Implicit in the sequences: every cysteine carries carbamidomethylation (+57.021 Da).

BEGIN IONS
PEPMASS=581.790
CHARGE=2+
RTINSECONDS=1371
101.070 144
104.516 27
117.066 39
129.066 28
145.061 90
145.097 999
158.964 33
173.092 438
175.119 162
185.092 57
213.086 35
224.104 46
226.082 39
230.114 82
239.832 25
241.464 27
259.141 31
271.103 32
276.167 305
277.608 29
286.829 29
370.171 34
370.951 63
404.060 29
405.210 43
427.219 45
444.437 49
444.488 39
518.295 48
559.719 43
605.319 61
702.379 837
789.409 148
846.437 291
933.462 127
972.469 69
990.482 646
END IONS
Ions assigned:
- 175.119: y_1 +R
- 276.167: y_2 +T
- 405.210: y_3 +E
- 518.295: y_4 +I
- 605.319: y_5 +S
- 702.379: y_6 +P
- 789.409: y_7 +S
- 846.437: y_8 +G
- 933.462: y_9 +S
- 990.482: y_10 +G
- 173.092: b_2 +TA
- 230.114: b_3 +G
- 259.141: y_2-NH3
- 972.469: y_10-H2O
- 145.097: a_2
- 101.070: int. AG-CO
- 117.066: int. GS-CO
- 129.066: int. AG
- 145.061: int. GS
- 185.092: int. SP
- 427.219: int. PSIE
Top candidate: TAGSGSPSIETR [confident, 99%]
PTMs: none
Formula: C46H79N15O20
Calculated monoisotopic mass: 1161.5626 Da
Cleavages seen: 10 of 11
Source protein: Uncharacterized protein (FUT82_04485, A0A0B7GW31)
Residues: 1056-1067
Observed mass: 1161.565 Da
Residues whose order the peaks leave open: T1-A2

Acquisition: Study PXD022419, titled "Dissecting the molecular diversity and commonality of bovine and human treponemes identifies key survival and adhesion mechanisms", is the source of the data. The sample: material: cell pellet. The digesting enzyme was trypsin. The mass spectrometer was Q Exactive.